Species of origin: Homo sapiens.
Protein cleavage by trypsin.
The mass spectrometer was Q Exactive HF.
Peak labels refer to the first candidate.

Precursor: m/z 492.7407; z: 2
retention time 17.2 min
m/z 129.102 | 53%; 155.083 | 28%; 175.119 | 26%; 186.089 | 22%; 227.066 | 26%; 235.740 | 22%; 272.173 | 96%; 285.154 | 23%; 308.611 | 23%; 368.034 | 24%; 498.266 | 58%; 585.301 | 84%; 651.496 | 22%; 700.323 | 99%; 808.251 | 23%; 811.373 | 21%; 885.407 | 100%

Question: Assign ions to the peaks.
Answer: y1 = 175.119 | y2 = 272.173 | y4 = 498.266 | y5 = 585.301 | y6 = 700.323 | y8 = 885.407 | b3 = 285.154 | a2 = 129.102 | internal-GQ = 186.089

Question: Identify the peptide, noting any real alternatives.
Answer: VGQDSPEPR
Probability correct: 99%
Alternatives: none